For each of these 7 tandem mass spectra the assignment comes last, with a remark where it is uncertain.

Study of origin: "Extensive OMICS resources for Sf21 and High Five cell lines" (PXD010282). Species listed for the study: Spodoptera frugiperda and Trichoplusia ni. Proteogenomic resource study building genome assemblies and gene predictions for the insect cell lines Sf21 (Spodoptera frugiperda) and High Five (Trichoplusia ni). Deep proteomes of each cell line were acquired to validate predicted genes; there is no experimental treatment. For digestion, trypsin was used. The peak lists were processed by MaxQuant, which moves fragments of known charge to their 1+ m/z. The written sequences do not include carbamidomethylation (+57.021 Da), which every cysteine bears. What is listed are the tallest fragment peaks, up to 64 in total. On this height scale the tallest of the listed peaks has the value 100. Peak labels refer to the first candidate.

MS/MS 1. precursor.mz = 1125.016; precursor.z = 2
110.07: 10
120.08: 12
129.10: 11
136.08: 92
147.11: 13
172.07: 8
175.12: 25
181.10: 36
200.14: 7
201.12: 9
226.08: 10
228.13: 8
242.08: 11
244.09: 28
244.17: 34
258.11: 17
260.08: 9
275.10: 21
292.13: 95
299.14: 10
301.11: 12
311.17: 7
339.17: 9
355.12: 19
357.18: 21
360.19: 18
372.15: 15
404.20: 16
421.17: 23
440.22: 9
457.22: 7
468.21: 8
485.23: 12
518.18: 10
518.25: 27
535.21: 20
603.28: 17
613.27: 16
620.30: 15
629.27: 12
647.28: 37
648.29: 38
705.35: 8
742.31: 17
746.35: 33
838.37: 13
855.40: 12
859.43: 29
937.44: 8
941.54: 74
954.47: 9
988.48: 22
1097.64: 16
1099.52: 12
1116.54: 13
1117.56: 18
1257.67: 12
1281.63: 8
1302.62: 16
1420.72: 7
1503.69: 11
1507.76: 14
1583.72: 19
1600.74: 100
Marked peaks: 147.11 [y1] | 244.17 [y2] | 404.20 [y3] | 647.28 [y5] | 746.35 [y6] | 859.43 [y7] | 988.48 [y8] | 1116.54 [y9] | 1302.62 [y10] | 1503.69 [y12] | 1600.74 [y13] | 292.13 [b2] | 421.17 [b3] | 535.21 [b4] | 648.29 [b5] | 129.10 [y1-H2O] | 629.27 [y5-H2O] | 1099.52 [y9-NH3] | 1583.72 [y13-NH3] | 275.10 [b2-NH3] | 518.18 [b4-NH3] | 620.30 [a5] | 200.14 [internal-NL-CO] | 226.08 [internal-EN-H2O] | 228.13 [internal-NL] | 244.09 [internal-EN] | 258.11 [internal-QE] | 299.14 [internal-PSN] | 339.17 [internal-ENL-H2O] | 357.18 [internal-ENL] | 372.15 [internal-QEN] | 742.31 [internal-PSNWQE] | 136.08 [imm Y]
Best match: YQENLPSNWQELVENCPK picked at isotope +1
Assignment confidence: 90%
Modifications: only the fixed ones | Order not fixed by the main ion series: Y1-Q2, S7-N8, E14-N15

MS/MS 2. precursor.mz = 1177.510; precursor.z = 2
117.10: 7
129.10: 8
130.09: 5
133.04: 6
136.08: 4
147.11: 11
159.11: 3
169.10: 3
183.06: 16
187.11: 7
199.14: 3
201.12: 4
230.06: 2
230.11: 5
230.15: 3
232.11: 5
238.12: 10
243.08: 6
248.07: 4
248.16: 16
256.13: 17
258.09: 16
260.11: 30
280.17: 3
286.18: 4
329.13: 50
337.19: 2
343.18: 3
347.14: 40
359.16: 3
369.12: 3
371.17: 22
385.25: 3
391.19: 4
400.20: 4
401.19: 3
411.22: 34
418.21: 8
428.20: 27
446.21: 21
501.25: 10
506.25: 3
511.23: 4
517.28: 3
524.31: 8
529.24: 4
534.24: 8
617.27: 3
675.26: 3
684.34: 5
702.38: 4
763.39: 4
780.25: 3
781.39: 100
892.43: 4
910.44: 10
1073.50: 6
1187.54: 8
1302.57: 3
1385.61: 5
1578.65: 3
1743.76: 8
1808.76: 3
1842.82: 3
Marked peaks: 147.11 [y1] | 248.16 [y2] | 411.22 [y3] | 524.31 [y4] | 684.34 [y5] | 781.39 [y6] | 910.44 [y7] | 1073.50 [y8] | 1187.54 [y9] | 1302.57 [y10] | 1578.65 [y12] | 260.11 [b2] | 347.14 [b3] | 446.21 [b4] | 129.10 [y1-H2O] | 130.09 [y1-NH3] | 230.15 [y2-H2O] | 763.39 [y6-H2O] | 892.43 [y7-H2O] | 1385.61 [y11-CH4SO] | 329.13 [b3-H2O] | 428.20 [b4-H2O] | 232.11 [a2] | 418.21 [a4] | 159.11 [internal-SV-CO] | 169.10 [internal-SV-H2O] | 187.11 [internal-SV] | 199.14 [internal-VV] | 201.12 [internal-VT] | 230.06 [internal-CS-H2O] | 248.07 [internal-CS] | 258.09 [internal-PC] | 286.18 [internal-SVV] | 371.17 [internal-PCI] | 534.24 [internal-PCIY] | 133.04 [imm C(cam)] | 136.08 [imm Y]
Best match: VCSVVTQ[Deamidated]EM[Oxidation]DNYEPCIYTK picked at isotope +1
Assignment confidence: 75%
Next best: VCSVVTQEM[Oxidation]DNYEPCIYTK picked at isotope +2 (15%)
The 1 Da shift has two readings: isotope or deamidation.

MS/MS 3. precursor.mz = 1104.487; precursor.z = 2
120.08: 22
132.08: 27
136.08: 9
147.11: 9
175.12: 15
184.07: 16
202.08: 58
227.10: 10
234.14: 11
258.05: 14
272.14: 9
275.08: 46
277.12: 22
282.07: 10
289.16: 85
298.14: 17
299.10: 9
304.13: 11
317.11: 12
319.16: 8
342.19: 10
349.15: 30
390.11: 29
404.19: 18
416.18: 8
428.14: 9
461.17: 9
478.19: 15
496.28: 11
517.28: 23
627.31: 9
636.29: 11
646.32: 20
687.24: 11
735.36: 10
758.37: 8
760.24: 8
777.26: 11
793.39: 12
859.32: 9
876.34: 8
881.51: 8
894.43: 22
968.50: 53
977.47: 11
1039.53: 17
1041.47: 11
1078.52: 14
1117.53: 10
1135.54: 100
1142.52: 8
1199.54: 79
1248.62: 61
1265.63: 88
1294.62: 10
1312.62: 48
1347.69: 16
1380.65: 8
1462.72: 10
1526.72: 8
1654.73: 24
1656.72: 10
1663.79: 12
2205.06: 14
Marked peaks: 175.12 [y1] | 289.16 [y2] | 404.19 [y3] | 517.28 [y4] | 646.32 [y5] | 793.39 [y6] | 894.43 [y7] | 1041.47 [y8] | 1142.52 [y9] | 1199.54 [y10] | 1312.62 [y11] | 1526.72 [y13] | 202.08 [b2] | 349.15 [b3] | 478.19 [b4] | 272.14 [y2-NH3] | 977.47 [y8-CH4SO] | 1078.52 [y9-CH4SO] | 1135.54 [y10-CH4SO] | 1248.62 [y11-CH4SO] | 1294.62 [y11-H2O] | 1347.69 [y12-CH4SO] | 1462.72 [y13-CH4SO] | 184.07 [b2-H2O] | 461.17 [b4-NH3] | 777.26 [b7-H2O] | 876.34 [b8-H2O] | 277.12 [internal-FE] | 120.08 [imm F]
Best match: SNFESN[Deamidated]DVIGTM[Oxidation]TFELDNR picked at isotope +2
Assignment confidence: 90%
Modifications: deamidation on N6 and oxidation on M12 | Order not fixed by the main ion series: S1-N2, S5-N6, D7-V8

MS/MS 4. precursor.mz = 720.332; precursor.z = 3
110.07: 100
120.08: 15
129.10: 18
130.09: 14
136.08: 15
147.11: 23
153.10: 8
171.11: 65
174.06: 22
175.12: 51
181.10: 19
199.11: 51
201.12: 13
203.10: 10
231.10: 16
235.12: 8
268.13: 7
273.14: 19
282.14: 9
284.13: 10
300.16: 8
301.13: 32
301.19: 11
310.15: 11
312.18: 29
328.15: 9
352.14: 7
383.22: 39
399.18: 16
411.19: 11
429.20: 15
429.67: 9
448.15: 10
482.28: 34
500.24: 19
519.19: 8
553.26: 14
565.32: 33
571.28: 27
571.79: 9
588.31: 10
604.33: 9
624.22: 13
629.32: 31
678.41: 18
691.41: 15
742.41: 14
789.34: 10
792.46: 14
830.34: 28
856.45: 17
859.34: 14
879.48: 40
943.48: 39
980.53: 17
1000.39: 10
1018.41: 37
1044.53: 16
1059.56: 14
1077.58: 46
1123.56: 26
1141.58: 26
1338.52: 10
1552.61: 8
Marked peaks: 175.12 [y1] | 312.18 [y2] | 383.22 [y3] | 482.28 [y4] | 629.32 [y5] | 742.41 [y6] | 856.45 [y7] | 943.48 [y8] | 1044.53 [y9] | 1141.58 [y10] | 199.11 [b2] | 300.16 [b3] | 429.20 [b4] | 500.24 [b5] | 789.34 [b7] | 1018.41 [b9] | 565.32 [y5-CH4SO] | 678.41 [y6-CH4SO] | 879.48 [y8-CH4SO] | 980.53 [y9-CH4SO] | 1077.58 [y10-CH4SO] | 1123.56 [y10-H2O] | 181.10 [b2-H2O] | 282.14 [b3-H2O] | 411.19 [b4-H2O] | 553.26 [b6-H2O] | 171.11 [a2] | 203.10 [internal-TE-CO] | 231.10 [internal-TE] | 328.15 [internal-PTE] | 448.15 [internal-W[Dioxidation]ND] | 110.07 [imm H]
Best match: TPTEAAW[Dioxidation]NDPTSNLM[Oxidation]VAHR
Assignment confidence: 85%
Next best: something unlisted (15%)
Modifications: dioxidation on W7 and oxidation on M15 | Order not fixed by the main ion series: T1-P2, A6-W7, N8-D9

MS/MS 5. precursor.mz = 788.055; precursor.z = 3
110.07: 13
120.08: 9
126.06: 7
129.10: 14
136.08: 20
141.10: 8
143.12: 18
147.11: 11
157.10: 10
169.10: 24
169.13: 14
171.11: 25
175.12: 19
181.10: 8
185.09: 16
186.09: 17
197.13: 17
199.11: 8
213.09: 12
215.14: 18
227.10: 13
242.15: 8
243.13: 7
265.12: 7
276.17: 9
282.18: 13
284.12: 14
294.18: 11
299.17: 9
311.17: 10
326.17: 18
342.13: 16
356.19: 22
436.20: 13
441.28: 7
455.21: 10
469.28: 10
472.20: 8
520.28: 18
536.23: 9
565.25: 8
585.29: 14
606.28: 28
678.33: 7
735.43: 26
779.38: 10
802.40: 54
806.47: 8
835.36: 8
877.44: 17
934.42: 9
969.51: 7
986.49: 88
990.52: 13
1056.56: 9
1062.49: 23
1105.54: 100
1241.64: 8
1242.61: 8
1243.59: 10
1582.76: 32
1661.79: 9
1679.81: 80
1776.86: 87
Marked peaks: 175.12 [y1] | 735.43 [y6] | 806.47 [y7] | 1056.56 [y9] | 1241.64 [y11] | 1582.76 [y14] | 1679.81 [y15] | 1776.86 [y16] | 472.20 [b5] | 585.29 [b6] | 1661.79 [y15-H2O] | 282.18 [internal-PAL] | 284.12 [internal-DPA] | 311.17 [internal-PNV] | 342.13 [internal-PED] | 536.23 [internal-PPPED] | 110.07 [imm H] | 136.08 [imm Y]
Best match: STDPALPPPEDGQSYAPNVLHR picked at isotope +1
Assignment confidence: 90%
Modifications: none | Order not fixed by the main ion series: S1-A5, P9-D11, G12-Q13, S14-Y15, P17-H21

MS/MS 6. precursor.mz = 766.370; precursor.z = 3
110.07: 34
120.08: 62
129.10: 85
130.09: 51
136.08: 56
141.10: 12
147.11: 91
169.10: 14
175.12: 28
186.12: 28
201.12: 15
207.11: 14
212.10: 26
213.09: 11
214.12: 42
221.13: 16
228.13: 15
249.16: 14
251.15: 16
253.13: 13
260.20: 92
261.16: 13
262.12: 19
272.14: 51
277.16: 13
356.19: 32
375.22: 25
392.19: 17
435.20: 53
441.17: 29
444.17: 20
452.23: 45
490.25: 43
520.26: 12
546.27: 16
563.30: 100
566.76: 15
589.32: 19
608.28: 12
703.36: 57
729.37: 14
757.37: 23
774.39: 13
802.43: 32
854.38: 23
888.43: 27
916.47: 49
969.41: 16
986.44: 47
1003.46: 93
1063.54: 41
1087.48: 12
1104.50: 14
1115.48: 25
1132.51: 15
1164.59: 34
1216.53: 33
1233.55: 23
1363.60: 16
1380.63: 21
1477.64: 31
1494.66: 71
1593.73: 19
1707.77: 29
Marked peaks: 147.11 [y1] | 260.20 [y2] | 375.22 [y3] | 490.25 [y4] | 589.32 [y5] | 703.36 [y6] | 802.43 [y7] | 916.47 [y8] | 1063.54 [y9] | 1164.59 [y10] | 272.14 [b2] | 435.20 [b3] | 563.30 [b4] | 774.39 [b6] | 888.43 [b7] | 1003.46 [b8] | 1132.51 [b9] | 566.76 [b9++] | 1233.55 [b10] | 1380.63 [b11] | 1494.66 [b12] | 1593.73 [b13] | 1707.77 [b14] | 129.10 [y1-H2O] | 130.09 [y1-NH3] | 546.27 [b4-NH3] | 757.37 [b6-NH3] | 986.44 [b8-NH3] | 1115.48 [b9-NH3] | 1216.53 [b10-NH3] | 608.28 [b10-H2O++] | 1363.60 [b11-NH3] | 1477.64 [b12-NH3] | 1104.50 [a9] | 186.12 [internal-NV-CO] | 212.10 [internal-PN] | 214.12 [internal-NV] | 262.12 [internal-FN] | 441.17 [internal-PNND] | 444.17 [internal-NVDD] | 120.08 [imm F] | 136.08 [imm Y]
Best match: RDYKPNNDETFNVNVDDIK picked at isotope +1
Assignment confidence: 99%
Modifications: none | Order not fixed by the main ion series: R1-D2, P5-N6

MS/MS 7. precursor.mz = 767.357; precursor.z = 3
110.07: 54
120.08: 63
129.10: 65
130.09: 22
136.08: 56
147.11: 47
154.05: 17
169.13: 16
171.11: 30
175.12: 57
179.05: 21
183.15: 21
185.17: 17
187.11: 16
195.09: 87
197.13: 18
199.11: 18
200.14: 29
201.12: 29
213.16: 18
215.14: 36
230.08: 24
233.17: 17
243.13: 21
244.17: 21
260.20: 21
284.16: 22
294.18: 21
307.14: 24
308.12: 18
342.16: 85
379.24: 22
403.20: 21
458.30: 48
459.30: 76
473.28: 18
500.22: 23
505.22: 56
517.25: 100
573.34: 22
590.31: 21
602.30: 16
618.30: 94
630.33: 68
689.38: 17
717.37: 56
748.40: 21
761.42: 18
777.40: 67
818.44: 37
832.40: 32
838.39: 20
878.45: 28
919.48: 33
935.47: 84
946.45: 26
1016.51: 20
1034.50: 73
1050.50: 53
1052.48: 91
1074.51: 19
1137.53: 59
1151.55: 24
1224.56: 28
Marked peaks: 175.12 [y1] | 403.20 [y3] | 517.25 [y4] | 630.33 [y5] | 777.40 [y6] | 878.45 [y7] | 935.47 [y8] | 1050.50 [y9] | 1137.53 [y10] | 1224.56 [y11] | 1052.48 [y18++] | 195.09 [b2] | 342.16 [b3] | 505.22 [b4] | 618.30 [b5] | 717.37 [b6] | 832.40 [b7] | 946.45 [b8] | 1074.51 [b9] | 500.22 [y4-NH3] | 590.31 [a5] | 689.38 [a6] | 185.17 [internal-LV-CO] | 213.16 [internal-LV] | 230.08 [internal-DN] | 110.07 [imm H] | 120.08 [imm F] | 136.08 [imm Y]
Best match: GHFYLVDNQSSN[Deamidated]GTFINNNR picked at isotope +2
Assignment confidence: 90%
Modifications: deamidation on N12 | Order not fixed by the main ion series: G1-H2